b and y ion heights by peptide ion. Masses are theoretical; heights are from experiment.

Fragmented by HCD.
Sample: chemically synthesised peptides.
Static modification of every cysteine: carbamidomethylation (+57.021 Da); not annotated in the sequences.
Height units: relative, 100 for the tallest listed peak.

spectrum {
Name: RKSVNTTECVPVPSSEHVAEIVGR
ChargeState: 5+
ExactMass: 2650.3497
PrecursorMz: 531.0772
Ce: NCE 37
| M/Z | Intensity | Ion |
| ----- | ----- | ----- |
| 175.119 | 12.0 | y1 |
| 232.140 | 10.0 | y2 |
| 285.203 | 2.0 | b2 |
| 331.209 | 11.0 | y3 |
| 343.701 | 1.0 | b6++ |
| 372.235 | 1.0 | b3 |
| 394.225 | 5.0 | b7++ |
| 427.558 | 7.0 | y12+++ |
| 440.754 | 21.0 | y8++ |
| 444.293 | 20.0 | y4 |
| 458.746 | 24.0 | b8++ |
| 471.304 | 3.0 | b4 |
| 505.275 | 3.0 | y9++ |
| 538.761 | 39.0 | b9++ |
| 548.791 | 13.0 | y10++ |
| 573.336 | 17.0 | y5 |
| 579.298 | 9.0 | y16+++ |
| 585.347 | 8.0 | b5 |
| 588.296 | 16.0 | b10++ |
| 591.293 | 1.0 | b16+++ |
| 592.307 | 19.0 | y11++ |
| 636.822 | 1.0 | b11++ |
| 640.833 | 100.0 | y12++ |
| 644.373 | 78.0 | y6 |
| 686.394 | 7.0 | b6 |
| 690.367 | 3.0 | y13++ |
| 738.894 | 1.0 | y14++ |
| 743.441 | 47.0 | y7 |
| 787.442 | 4.0 | b7 |
| 788.428 | 2.0 | y15++ |
| 880.500 | 27.0 | y8 |
| 916.485 | 14.0 | b8 |
| 1009.543 | 6.0 | y9 |
| 1076.515 | 3.0 | b9 |
| 1096.575 | 6.0 | y10 |
| 1183.607 | 8.0 | y11 |
| 1280.659 | 7.0 | y12 |
}

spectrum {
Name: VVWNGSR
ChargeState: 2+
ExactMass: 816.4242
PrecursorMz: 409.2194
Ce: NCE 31
| M/Z | Intensity | Ion |
| ----- | ----- | ----- |
| 175.119 | 7.0 | y1 |
| 199.144 | 10.0 | b2 |
| 262.151 | 1.0 | y2 |
| 319.172 | 8.0 | y3 |
| 433.215 | 25.0 | y4 |
| 619.295 | 100.0 | y5 |
| 718.363 | 13.0 | y6 |
}

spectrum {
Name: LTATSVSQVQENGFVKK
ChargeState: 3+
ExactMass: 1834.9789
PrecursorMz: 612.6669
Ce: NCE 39
| M/Z | Intensity | Ion |
| ----- | ----- | ----- |
| 147.113 | 100.0 | y1 |
| 215.139 | 83.5 | b2 |
| 275.208 | 60.3 | y2 |
| 374.276 | 20.5 | y3 |
| 521.345 | 12.3 | y4 |
| 578.366 | 28.8 | y5 |
| 632.338 | 13.7 | y11++ |
| 692.409 | 32.9 | y6 |
| 821.452 | 39.7 | y7 |
| 949.510 | 49.3 | y8 |
| 1048.579 | 56.2 | y9 |
| 1176.637 | 8.2 | y10 |
| 1263.669 | 65.8 | y11 |
| 1362.738 | 8.2 | y12 |
}

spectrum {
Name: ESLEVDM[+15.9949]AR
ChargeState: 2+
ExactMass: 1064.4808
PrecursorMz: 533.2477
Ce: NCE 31
| M/Z | Intensity | Ion |
| ----- | ----- | ----- |
| 175.119 | 10.0 | y1 |
| 217.082 | 18.0 | b2 |
| 246.156 | 6.0 | y2 |
| 254.613 | 2.0 | y4++ |
| 304.147 | 2.0 | y5++ |
| 330.166 | 7.0 | b3 |
| 368.668 | 2.0 | y6++ |
| 393.191 | 15.0 | y3 |
| 425.210 | 9.0 | y7++ |
| 459.209 | 6.0 | b4 |
| 508.218 | 82.0 | y4 |
| 607.287 | 100.0 | y5 |
| 736.329 | 73.0 | y6 |
| 849.413 | 16.0 | y7 |
| 936.445 | 4.0 | y8 |
}

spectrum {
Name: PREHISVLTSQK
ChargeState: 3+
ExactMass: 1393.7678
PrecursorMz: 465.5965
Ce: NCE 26
| M/Z | Intensity | Ion |
| ----- | ----- | ----- |
| 147.113 | 9.0 | y1 |
| 254.161 | 2.0 | b2 |
| 260.635 | 20.0 | b4++ |
| 275.171 | 4.0 | y2 |
| 288.671 | 2.0 | y5++ |
| 317.177 | 21.0 | b5++ |
| 360.693 | 47.0 | b6++ |
| 362.203 | 11.0 | y3 |
| 383.204 | 2.0 | b3 |
| 410.227 | 18.0 | b7++ |
| 438.263 | 3.0 | y8++ |
| 463.251 | 27.0 | y4 |
| 466.769 | 12.0 | b8++ |
| 517.293 | 5.0 | b9++ |
| 520.263 | 100.0 | b4 |
| 560.809 | 4.0 | b10++ |
| 576.335 | 38.0 | y5 |
| 624.838 | 2.0 | b11++ |
| 633.347 | 7.0 | b5 |
| 675.404 | 23.0 | y6 |
| 720.379 | 5.0 | b6 |
| 762.436 | 60.0 | y7 |
| 819.447 | 7.0 | b7 |
| 875.520 | 3.0 | y8 |
| 932.531 | 2.0 | b8 |
}

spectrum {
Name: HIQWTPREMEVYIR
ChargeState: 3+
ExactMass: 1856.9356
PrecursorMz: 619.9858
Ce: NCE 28
| M/Z | Intensity | Ion |
| ----- | ----- | ----- |
| 175.119 | 8.0 | y1 |
| 251.150 | 33.0 | b2 |
| 379.209 | 3.0 | b3 |
| 550.335 | 4.0 | y4 |
| 565.288 | 1.0 | b4 |
| 596.811 | 5.0 | y9++ |
| 647.335 | 4.0 | y10++ |
| 654.811 | 2.0 | b10++ |
| 666.336 | 2.0 | b5 |
| 704.346 | 3.0 | b11++ |
| 740.374 | 19.0 | y11++ |
| 785.877 | 3.0 | b12++ |
| 804.404 | 100.0 | y12++ |
| 810.418 | 2.0 | y6 |
| 842.419 | 1.0 | b13++ |
| 860.946 | 37.0 | y13++ |
| 939.460 | 1.0 | y7 |
}

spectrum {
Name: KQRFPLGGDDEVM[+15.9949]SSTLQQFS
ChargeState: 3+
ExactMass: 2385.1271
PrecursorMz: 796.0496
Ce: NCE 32
| M/Z | Intensity | Ion |
| ----- | ----- | ----- |
| 106.050 | 21.0 | y1 |
| 253.118 | 100.0 | y2 |
| 257.161 | 3.0 | b2 |
| 381.177 | 13.0 | y3 |
| 385.737 | 6.0 | b6++ |
| 413.262 | 9.0 | b3 |
| 414.248 | 3.0 | b7++ |
| 442.759 | 1.0 | b8++ |
| 500.272 | 9.0 | b9++ |
| 509.235 | 4.0 | y4 |
| 557.786 | 19.0 | b10++ |
| 560.330 | 13.0 | b4 |
| 622.320 | 41.0 | y5 |
| 671.841 | 66.0 | b12++ |
| 723.367 | 1.0 | y6 |
| 745.359 | 43.0 | b13++ |
| 770.467 | 11.0 | b6 |
| 788.875 | 30.0 | b14++ |
| 810.399 | 3.0 | y7 |
| 827.489 | 3.0 | b7 |
| 832.391 | 13.0 | b15++ |
| 882.915 | 36.0 | b16++ |
| 939.457 | 30.0 | b17++ |
| 999.537 | 7.0 | b9 |
| 1003.486 | 27.0 | b18++ |
| 1067.515 | 20.0 | b19++ |
| 1114.564 | 9.0 | b10 |
| 1243.607 | 6.0 | b11 |
| 1342.675 | 2.0 | b12 |
}

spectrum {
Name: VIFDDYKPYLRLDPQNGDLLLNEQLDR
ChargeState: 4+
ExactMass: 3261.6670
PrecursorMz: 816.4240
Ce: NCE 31
| M/Z | Intensity | Ion |
| ----- | ----- | ----- |
| 175.119 | 19.0 | y1 |
| 213.160 | 21.0 | b2 |
| 290.146 | 11.0 | y2 |
| 360.228 | 2.0 | b3 |
| 387.691 | 3.0 | y6++ |
| 403.230 | 11.0 | y3 |
| 444.233 | 5.0 | y7++ |
| 475.255 | 2.0 | b4 |
| 500.775 | 2.0 | y8++ |
| 531.289 | 20.0 | y4 |
| 590.282 | 8.0 | b5 |
| 660.331 | 27.0 | y5 |
| 753.345 | 7.0 | b6 |
| 774.374 | 100.0 | y6 |
| 812.918 | 3.0 | y14++ |
| 819.930 | 15.0 | b13++ |
| 837.450 | 1.0 | y21+++ |
| 870.432 | 17.0 | y15++ |
| 881.440 | 4.0 | b7 |
| 887.458 | 82.0 | y7 |
| 932.486 | 11.0 | b15++ |
| 989.507 | 5.0 | b16++ |
| 1000.542 | 25.0 | y8 |
| 1017.512 | 5.0 | y25+++ |
| 1018.018 | 2.0 | b17++ |
| 1075.531 | 75.0 | b18++ |
| 1113.626 | 6.0 | y9 |
| 1132.073 | 44.0 | b19++ |
| 1188.615 | 20.0 | b20++ |
| 1245.157 | 2.0 | b21++ |
| 1638.853 | 5.0 | b13 |
}

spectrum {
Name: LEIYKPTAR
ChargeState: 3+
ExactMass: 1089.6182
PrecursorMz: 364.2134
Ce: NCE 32
| M/Z | Intensity | Ion |
| ----- | ----- | ----- |
| 175.119 | 11.0 | y1 |
| 222.632 | 4.0 | y4++ |
| 243.134 | 15.0 | b2 |
| 246.156 | 2.0 | y2 |
| 286.679 | 4.0 | y5++ |
| 347.204 | 6.0 | y3 |
| 368.211 | 2.0 | y6++ |
| 424.753 | 2.0 | y7++ |
| 444.257 | 100.0 | y4 |
| 489.274 | 1.0 | y8++ |
| 572.352 | 25.0 | y5 |
| 735.415 | 25.0 | y6 |
}

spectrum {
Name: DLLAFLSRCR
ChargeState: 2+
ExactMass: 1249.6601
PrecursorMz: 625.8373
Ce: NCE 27
| M/Z | Intensity | Ion |
| ----- | ----- | ----- |
| 175.119 | 9.0 | y1 |
| 229.118 | 16.0 | b2 |
| 335.150 | 6.0 | y2 |
| 342.202 | 17.0 | b3 |
| 413.239 | 11.0 | b4 |
| 419.721 | 3.0 | y6++ |
| 455.240 | 5.0 | y7++ |
| 491.251 | 2.0 | y3 |
| 511.782 | 8.0 | y8++ |
| 560.308 | 7.0 | b5 |
| 568.324 | 100.0 | y9++ |
| 578.283 | 4.0 | y4 |
| 673.392 | 2.0 | b6 |
| 691.367 | 3.0 | y5 |
| 838.435 | 5.0 | y6 |
| 909.472 | 4.0 | y7 |
| 916.525 | 4.0 | b8 |
| 1076.556 | 5.0 | b9 |
}

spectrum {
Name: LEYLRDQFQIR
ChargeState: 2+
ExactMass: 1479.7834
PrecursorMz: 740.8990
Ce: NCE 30
| M/Z | Intensity | Ion |
| ----- | ----- | ----- |
| 175.119 | 45.0 | y1 |
| 243.134 | 25.0 | b2 |
| 288.203 | 5.0 | y2 |
| 406.197 | 13.0 | b3 |
| 416.262 | 3.0 | y3 |
| 519.281 | 3.0 | b4 |
| 533.272 | 2.0 | b8++ |
| 538.304 | 3.0 | y8++ |
| 563.330 | 8.0 | y4 |
| 619.836 | 100.0 | y9++ |
| 675.382 | 8.0 | b5 |
| 684.357 | 2.0 | y10++ |
| 691.389 | 46.0 | y5 |
| 790.409 | 47.0 | b6 |
| 806.416 | 22.0 | y6 |
| 918.468 | 7.0 | b7 |
| 1065.536 | 11.0 | b8 |
| 1193.595 | 20.0 | b9 |
| 1306.679 | 19.0 | b10 |
}